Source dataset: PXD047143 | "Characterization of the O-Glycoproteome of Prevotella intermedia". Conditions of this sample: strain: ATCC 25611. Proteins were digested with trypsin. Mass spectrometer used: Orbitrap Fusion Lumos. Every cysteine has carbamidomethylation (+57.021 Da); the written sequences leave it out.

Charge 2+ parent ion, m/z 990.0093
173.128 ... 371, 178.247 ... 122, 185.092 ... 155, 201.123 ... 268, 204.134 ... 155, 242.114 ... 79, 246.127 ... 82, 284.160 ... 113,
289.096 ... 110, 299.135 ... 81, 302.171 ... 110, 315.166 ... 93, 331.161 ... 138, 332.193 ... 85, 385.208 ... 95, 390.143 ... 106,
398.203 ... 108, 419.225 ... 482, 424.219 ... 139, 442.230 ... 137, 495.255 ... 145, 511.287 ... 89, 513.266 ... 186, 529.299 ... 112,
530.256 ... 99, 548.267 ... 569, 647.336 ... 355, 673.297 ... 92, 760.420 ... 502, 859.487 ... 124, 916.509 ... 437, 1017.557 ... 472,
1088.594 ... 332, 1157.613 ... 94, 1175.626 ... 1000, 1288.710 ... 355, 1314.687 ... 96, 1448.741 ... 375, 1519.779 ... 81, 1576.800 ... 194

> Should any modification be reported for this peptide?
Nope.

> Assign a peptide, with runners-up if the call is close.
SITTGACISATGVLVESQGK
Conf.: 99%

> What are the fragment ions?
- 173.13: a2
- 201.12: b2
- 204.13: y2
- 284.16: b3-18
- 289.10: internal-GAC
- 302.17: b3
- 315.17: y3-17
- 331.16: internal-TTGA
- 332.19: y3
- 385.21: b4-18
- 390.14: internal-TGAC
- 419.23: y4
- 442.23: b5-18
- 513.27: b6-18
- 530.26: y5-18
- 548.27: y5
- 647.34: y6
- 673.30: b7-18
- 760.42: y7
- 859.49: y8
- 916.51: y9
- 1017.56: y10
- 1088.59: y11
- 1157.61: y12-18
- 1175.63: y12
- 1288.71: y13
- 1448.74: y14
- 1519.78: y15
- 1576.80: y16

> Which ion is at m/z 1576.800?
m/z 1576.800 is labelled y16, which refers to the last 16 residues (GACISATGVLVESQGK), charge 1+.

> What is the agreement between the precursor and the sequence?
Calculated m/z 990.0093 implies an error of 0.0 ppm.

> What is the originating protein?
Asparagine--tRNA ligase (asnS, A0A0S3UIV4), residues 77 to 96.

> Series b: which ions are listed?
b2 and b3.